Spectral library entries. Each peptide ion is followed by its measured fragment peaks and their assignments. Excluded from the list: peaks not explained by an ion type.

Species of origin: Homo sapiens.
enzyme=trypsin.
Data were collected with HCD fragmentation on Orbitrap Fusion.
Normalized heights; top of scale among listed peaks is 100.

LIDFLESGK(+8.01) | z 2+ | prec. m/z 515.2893
120.081|12.3 [immonium F], 137.116|3.5 [y1-H2O], 155.127|2.7 [y1], 199.181|69.1 [a2], 212.148|4.3 [y2],
227.176|9.5 [b2], 229.118|2.4 [internal-ID], 235.108|5.8 [internal-DF-CO], 243.134|4.0 [internal-LE], 261.158|2.1 [internal-FL],
263.103|8.8 [internal-DF], 281.169|2.0 [y3-H2O], 299.181|25.0 [y3], 342.203|6.1 [b3], 376.187|9.6 [internal-IDF],
410.212|7.2 [y4-H2O], 428.224|16.9 [y4], 505.230|4.0 [internal-DFLE], 541.310|15.7 [y5], 688.376|21.7 [y6],
785.395|4.4 [y7-H2O], 786.381|3.2 [y7-NH3], 803.403|100.0 [y7], 916.485|17.5 [y8]
Certainty: very strong, 99%

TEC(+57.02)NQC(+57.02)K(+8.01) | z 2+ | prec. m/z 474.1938
133.043|11.8 [immonium C(cam)], 137.116|7.6 [y1-H2O], 155.127|7.9 [y1], 203.103|67.8 [a2], 213.088|3.1 [b2-H2O],
231.098|23.2 [b2], 243.109|2.9 [internal-NQ], 275.080|8.2 [internal-C(+57.02)N], 297.146|3.1 [y2-H2O], 315.158|27.1 [y2],
359.148|4.6 [y5^2+], 403.140|14.5 [internal-C(+57.02)NQ], 425.207|10.0 [y3-H2O], 426.192|16.6 [y3-NH3], 443.217|9.0 [y3],
540.232|9.5 [y4-NH3], 557.260|25.2 [y4], 563.174|4.6 [internal-C(+57.02)NQC(+57.02)], 700.263|20.8 [y5-NH3], 717.290|100.0 [y5],
828.321|9.6 [y6-H2O], 846.333|19.5 [y6]
Certainty: very strong, 99%

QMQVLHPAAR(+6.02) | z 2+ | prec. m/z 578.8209
232.111|5.3 [a2], 242.096|8.1 [b2-H2O], 252.180|100.0 [y2], 371.139|20.9 [b3-NH3], 388.167|8.0 [b3],
420.266|51.9 [y4], 470.213|13.2 [b4-NH3], 557.326|44.4 [y5], 569.817|24.7 [parent-H2O^2+], 570.309|24.8 [parent-NH3^2+],
582.308|6.6 [b5-H2O], 583.299|5.5 [b5-NH3], 670.411|37.6 [y6], 769.472|20.7 [y7], 897.538|34.2 [y8]
Certainty: very strong, 99%

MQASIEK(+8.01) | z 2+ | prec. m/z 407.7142
137.116|36.0 [y1-H2O], 155.127|44.7 [y1], 173.128|17.5 [internal-SI-CO], 200.103|12.4 [internal-QA], 201.124|12.9 [internal-SI],
215.139|9.3 [internal-IE-CO], 243.080|24.7 [b2-NH3], 243.134|10.9 [internal-IE], 254.150|31.6 [internal-ASI-H2O], 260.106|34.2 [b2],
266.159|66.6 [y2-H2O], 269.124|13.0 [internal-QAS-H2O], 272.160|7.9 [internal-ASI], 284.169|61.6 [y2], 287.135|10.3 [internal-QAS],
330.165|7.8 [internal-SIE], 333.188|11.5 [y6-H2O^2+], 397.254|26.1 [y3], 401.201|8.1 [internal-ASIE], 484.286|46.8 [y4],
537.312|10.7 [y5-H2O], 555.323|100.0 [y5], 665.369|26.1 [y6-H2O], 666.357|78.4 [y6-NH3], 683.383|31.4 [y6]
Certainty: very strong, 99%